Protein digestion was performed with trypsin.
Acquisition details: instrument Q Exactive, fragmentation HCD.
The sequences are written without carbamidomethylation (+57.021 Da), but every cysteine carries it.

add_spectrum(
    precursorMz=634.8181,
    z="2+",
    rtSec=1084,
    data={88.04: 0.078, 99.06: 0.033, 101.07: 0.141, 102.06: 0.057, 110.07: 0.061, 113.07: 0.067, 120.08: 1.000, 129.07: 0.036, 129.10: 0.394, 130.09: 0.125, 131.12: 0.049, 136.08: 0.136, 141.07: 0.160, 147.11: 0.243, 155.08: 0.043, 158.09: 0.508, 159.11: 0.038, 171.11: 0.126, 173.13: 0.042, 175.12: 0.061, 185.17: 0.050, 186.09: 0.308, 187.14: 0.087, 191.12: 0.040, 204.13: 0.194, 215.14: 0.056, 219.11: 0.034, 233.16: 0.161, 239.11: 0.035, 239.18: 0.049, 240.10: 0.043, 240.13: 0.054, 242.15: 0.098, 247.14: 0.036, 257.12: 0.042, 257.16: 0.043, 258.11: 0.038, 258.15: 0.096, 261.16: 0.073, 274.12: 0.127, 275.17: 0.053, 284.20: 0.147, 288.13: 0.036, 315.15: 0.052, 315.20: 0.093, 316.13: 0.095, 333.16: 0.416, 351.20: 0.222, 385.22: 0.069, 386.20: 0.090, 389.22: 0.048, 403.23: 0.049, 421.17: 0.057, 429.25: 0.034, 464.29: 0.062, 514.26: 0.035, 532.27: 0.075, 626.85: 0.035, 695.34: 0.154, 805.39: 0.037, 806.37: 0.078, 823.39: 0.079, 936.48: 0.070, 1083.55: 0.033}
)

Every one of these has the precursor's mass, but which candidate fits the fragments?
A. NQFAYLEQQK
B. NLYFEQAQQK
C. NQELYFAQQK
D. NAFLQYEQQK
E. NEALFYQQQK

Option D. Matches (b and y ions) = 4 for A, 3 for B, 3 for C, 10 for D and 3 for E.

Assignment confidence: 0.99
Assigned peaks: y1 = 147.11 | y2 = 275.17 | y3 = 403.23 | y4 = 532.27 | y5 = 695.34 | y6 = 823.39 | y7 = 936.48 | y8 = 1083.55 | b2 = 186.09 | b3 = 333.16 | y1-H2O = 129.10 | y1-NH3 = 130.09 | y2-H2O = 257.16 | y2-NH3 = 258.15 | y3-H2O = 385.22 | y3-NH3 = 386.20 | y4-H2O = 514.26 | y6-H2O = 805.39 | y6-NH3 = 806.37 | b3-H2O = 315.15 | b3-NH3 = 316.13 | a2 = 158.09 | int(AF-CO) = 191.12 | int(AF) = 219.11 | int(FL-CO) = 233.16 | int(EQ-H2O) = 240.10 | int(LQ) = 242.15 | int(QQ) = 257.12 | int(EQ) = 258.11 | int(FL) = 261.16 | int(FLQ) = 389.22 | int(QYE) = 421.17 | imm. Q = 101.07 | imm. E = 102.06 | imm. F = 120.08 | imm. Y = 136.08